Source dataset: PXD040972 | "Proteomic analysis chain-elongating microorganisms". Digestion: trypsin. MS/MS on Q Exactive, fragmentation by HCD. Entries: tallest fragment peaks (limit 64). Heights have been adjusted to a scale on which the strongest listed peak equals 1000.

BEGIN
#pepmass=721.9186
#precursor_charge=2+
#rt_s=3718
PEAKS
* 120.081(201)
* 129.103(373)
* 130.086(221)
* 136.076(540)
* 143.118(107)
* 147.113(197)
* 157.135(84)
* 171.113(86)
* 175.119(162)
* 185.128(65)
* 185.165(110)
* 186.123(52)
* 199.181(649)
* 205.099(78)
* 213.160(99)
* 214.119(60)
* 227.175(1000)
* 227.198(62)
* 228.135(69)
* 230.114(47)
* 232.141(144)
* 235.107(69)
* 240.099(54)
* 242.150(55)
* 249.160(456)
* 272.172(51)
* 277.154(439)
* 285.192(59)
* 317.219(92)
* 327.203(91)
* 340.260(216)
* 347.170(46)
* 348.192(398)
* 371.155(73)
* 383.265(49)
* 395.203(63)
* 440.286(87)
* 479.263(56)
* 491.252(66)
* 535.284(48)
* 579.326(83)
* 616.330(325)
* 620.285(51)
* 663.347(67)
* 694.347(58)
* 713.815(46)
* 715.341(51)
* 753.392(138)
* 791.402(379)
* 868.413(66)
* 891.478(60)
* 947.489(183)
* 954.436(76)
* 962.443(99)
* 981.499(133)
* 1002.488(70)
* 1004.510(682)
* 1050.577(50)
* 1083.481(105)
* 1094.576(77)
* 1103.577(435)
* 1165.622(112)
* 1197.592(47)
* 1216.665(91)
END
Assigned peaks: 175.119 y1+ | 535.284 y5+ | 663.347 y7+ | 791.402 y9+ | 947.489 y11+ | 1004.510 y12+ | 1103.577 y13+ | 1216.665 y14+ | 227.175 b2+ | 340.260 b3+ | 199.181 a2+ | 214.119 VGG internal | 228.135 GVA internal | 327.203 IVGG internal | 383.265 LIVG internal
Plausible peptides:
- ILIVGGVAGGASTATR (near certain)
Modified residues: none
Elemental formula: C62H111N19O20
Calculated mass: 1441.8253 Da
Precursor error: -1.8 ppm
Share of listed intensity explained: 40%
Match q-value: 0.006
Observed mass: 1441.823 Da